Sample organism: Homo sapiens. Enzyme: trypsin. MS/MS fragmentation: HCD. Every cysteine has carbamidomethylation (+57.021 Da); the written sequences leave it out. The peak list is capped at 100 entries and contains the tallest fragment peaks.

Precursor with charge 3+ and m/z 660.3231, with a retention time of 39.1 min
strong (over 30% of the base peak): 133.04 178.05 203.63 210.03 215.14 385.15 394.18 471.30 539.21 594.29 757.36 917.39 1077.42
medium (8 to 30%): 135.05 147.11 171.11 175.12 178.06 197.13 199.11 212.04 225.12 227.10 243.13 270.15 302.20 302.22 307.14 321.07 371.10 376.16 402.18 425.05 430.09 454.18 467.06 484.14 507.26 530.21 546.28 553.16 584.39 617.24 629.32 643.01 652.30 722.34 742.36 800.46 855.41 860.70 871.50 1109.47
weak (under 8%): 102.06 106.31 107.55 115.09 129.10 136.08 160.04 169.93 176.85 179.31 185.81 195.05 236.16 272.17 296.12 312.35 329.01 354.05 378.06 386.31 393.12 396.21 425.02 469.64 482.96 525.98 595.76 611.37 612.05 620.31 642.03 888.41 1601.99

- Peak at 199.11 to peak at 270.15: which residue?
  The step is 71.04; alanine (A) has residue mass 71.04 and matches it.

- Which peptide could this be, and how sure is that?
  #1 TPAPEPEPCEASELPAKR - confident

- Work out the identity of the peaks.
  imm(C(cam)) = 133.04 | y4 = 471.30 | y11²⁺ = 629.32 | y13²⁺ = 742.36 | y15²⁺ = 855.41 | b7 = 722.34 | y8 = 871.50 | b3 = 270.15 | y7 = 800.46 | y1 = 175.12 | b2 = 199.11 | y5 = 584.39 | a2 = 171.11 | y4²⁺ = 236.16 | y11-H2O²⁺ = 620.31 | imm(E) = 102.06
Another precursor seems to contribute: EICCYSISCK (2+, m/z 660.28): y1 = 147.11 | b2 = 243.13 | y2 = 307.14 | y3 = 394.18 | y4 = 507.26 | y5 = 594.29 | y6 = 757.36 | y7 = 917.39 | y8 = 1077.42